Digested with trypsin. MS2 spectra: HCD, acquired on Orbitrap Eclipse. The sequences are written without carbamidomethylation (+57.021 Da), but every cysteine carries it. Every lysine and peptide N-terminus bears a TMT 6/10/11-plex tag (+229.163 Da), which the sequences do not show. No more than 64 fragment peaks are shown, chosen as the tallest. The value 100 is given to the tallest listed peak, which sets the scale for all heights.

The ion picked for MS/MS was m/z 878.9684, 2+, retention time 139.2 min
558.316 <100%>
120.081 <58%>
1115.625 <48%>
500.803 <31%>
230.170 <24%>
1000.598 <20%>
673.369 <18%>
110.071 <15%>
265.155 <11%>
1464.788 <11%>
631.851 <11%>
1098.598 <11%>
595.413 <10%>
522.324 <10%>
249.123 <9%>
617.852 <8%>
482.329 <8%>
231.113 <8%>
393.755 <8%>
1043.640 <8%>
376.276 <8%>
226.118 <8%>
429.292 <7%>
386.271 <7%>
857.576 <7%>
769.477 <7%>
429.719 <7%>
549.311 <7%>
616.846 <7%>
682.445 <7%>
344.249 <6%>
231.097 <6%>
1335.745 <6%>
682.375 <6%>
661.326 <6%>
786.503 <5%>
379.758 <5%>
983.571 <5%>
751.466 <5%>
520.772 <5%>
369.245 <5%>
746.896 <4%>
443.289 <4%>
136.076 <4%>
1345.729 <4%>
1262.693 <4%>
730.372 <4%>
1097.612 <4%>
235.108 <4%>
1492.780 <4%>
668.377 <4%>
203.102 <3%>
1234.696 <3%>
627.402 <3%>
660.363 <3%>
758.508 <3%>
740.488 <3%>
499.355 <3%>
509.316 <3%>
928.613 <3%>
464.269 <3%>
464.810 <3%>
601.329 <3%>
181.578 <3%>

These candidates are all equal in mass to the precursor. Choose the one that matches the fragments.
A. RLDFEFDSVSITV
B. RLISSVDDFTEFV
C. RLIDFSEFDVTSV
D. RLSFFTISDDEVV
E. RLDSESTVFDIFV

The peptide is RLISSVDDFTEFV (B). Matched fragment ions of the b and y series: 2 for A, 14 for B, 2 for C, 2 for D and 5 for E.

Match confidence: very strong, 99%
Annotation: imm F 120.08, internal TE-CO 203.10, intact tag 230.17, internal TE 231.10, internal FT-H2O 231.11, internal FT 249.12, y2 265.16, b1 386.27, b6++ 443.29, b2-NH3 482.33, b2 499.36, b7++ 500.80, b8-H2O++ 549.31, b8++ 558.32, b3-NH3 595.41, b9++ 631.85, b10-H2O++ 673.37, b10++ 682.38, b4-NH3 682.45, b11++ 746.90, a5 758.51, b5-NH3 769.48, b5 786.50, b7-NH3 983.57, b7 1000.60, b8-H2O 1097.61, b8-NH3 1098.60, b8 1115.63, a9 1234.70, b9 1262.69, b10-H2O 1345.73, a11 1464.79, b11 1492.78